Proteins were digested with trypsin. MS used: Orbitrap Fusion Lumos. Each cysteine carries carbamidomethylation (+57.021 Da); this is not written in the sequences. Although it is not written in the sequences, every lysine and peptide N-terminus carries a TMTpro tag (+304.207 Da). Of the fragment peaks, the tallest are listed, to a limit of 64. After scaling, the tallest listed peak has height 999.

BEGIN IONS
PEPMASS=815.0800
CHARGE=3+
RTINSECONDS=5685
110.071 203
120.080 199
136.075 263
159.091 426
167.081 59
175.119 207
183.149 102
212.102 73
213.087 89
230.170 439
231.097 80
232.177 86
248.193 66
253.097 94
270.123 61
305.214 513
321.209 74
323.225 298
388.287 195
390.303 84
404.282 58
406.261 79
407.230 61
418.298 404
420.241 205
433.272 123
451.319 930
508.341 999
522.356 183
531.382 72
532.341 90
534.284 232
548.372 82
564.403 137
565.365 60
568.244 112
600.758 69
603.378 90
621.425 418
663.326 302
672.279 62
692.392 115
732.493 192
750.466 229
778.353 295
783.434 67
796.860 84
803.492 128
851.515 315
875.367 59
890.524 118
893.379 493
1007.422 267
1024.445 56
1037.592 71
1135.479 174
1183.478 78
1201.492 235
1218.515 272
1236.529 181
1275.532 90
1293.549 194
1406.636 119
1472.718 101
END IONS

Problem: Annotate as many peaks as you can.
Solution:
451.32 y1
508.34 y2
621.43 y3
750.47 y4
851.52 y5
1037.59 y6
420.24 b1
534.28 b2
663.33 b3
778.35 b4
893.38 b5
1007.42 b6
1135.48 b7
1236.53 b8
1293.55 b9
1406.64 b10
875.37 b5-H2O
1218.52 b8-H2O
1275.53 b9-H2O
213.09 TE-H2O internal
231.10 TE internal
159.09 Imm-W
305.21 intact tag

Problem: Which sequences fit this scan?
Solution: DNEDDNQTGLWTELGK
Certainty: 99%
Alternatives: nothing close

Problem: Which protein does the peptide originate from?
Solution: Glomulin (Glmn, Q8BZM1), residues 483 to 498.